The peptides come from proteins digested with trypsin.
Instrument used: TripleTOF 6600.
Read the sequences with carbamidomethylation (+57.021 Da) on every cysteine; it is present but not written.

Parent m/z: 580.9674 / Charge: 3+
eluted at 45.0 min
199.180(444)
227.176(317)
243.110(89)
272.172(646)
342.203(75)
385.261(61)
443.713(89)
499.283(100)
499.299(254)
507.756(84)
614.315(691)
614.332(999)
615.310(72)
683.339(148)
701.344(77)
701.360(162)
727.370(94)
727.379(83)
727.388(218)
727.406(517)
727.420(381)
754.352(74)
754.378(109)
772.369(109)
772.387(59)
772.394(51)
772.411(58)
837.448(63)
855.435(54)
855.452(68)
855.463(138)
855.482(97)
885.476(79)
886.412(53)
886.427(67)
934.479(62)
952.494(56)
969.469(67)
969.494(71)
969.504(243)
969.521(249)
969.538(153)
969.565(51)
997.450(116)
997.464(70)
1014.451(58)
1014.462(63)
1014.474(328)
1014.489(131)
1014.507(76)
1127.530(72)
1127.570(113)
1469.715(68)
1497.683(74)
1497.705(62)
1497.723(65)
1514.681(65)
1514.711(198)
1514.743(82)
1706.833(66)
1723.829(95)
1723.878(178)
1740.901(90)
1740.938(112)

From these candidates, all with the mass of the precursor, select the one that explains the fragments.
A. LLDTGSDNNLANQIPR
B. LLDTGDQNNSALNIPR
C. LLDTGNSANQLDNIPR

Select C (LLDTGNSANQLDNIPR).

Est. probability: 0.99
Assigned peaks:
m/z 199.180: a2
m/z 227.176: b2
m/z 243.110: int. NQ
m/z 272.172: y2
m/z 342.203: b3
m/z 385.261: y3
m/z 499.299: y4
m/z 614.315: b6
m/z 614.332: y5
m/z 683.339: b7-H2O
m/z 701.344: b7
m/z 727.406: y6
m/z 754.378: b8-H2O
m/z 772.387: b8
m/z 837.448: y7-H2O
m/z 855.463: y7
m/z 886.427: b9
m/z 952.494: y8-NH3
m/z 969.504: y8
m/z 997.464: b10-NH3
m/z 1014.489: b10
m/z 1127.570: b11
m/z 1469.715: b14
m/z 1497.683: y14-NH3
m/z 1514.711: y14